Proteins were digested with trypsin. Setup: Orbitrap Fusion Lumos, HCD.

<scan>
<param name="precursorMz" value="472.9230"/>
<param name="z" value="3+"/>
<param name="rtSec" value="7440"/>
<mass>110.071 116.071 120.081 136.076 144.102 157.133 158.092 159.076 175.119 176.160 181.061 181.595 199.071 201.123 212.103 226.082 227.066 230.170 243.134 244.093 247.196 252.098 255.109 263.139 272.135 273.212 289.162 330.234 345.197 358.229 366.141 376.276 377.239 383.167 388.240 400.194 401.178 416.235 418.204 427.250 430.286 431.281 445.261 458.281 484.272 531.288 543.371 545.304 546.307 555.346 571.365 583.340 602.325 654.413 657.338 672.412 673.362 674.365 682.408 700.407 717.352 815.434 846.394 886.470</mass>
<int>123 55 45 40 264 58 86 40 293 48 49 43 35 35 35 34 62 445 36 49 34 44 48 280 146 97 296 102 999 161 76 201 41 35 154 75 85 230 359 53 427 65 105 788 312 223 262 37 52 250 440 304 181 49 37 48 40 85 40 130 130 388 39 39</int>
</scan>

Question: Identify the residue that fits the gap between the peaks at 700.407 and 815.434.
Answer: The residue matching the gap of 115.027 is aspartate (D), residue mass 115.027.

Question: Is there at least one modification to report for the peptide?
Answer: Yes. Mods: a TMT 6/10/11-plex tag on the N-terminus.

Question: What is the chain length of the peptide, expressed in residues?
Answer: It has 10 residues.

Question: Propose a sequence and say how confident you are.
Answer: (tmt)-DILEDAIENR (prob. 99%)

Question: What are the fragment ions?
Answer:
- 158.092: y1-NH3
- 175.119: y1
- 226.082: int. EN-H2O
- 230.170: cleaved tag
- 243.134: int. LE
- 244.093: int. EN
- 272.135: y2-NH3
- 289.162: y2
- 345.197: b1
- 400.194: y3-H2O
- 401.178: y3-NH3
- 418.204: y3
- 430.286: a2
- 458.281: b2
- 531.288: y4
- 543.371: a3
- 571.365: b3
- 602.325: y5
- 672.412: a4
- 700.407: b4
- 717.352: y6
- 815.434: b5
- 846.394: y7
- 886.470: b6

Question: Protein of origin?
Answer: Pre-mRNA processing factor 38B (A0A8D1A1Q0), residues 863 to 872 (other genes whose proteins hold it: 22).

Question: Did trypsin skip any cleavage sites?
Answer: Missed sites: 0.

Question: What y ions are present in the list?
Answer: y1, y2, y3, y4, y5, y6 and y7.

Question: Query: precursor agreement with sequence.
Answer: By calculation the m/z is 472.9226, which means an error of +0.9 ppm.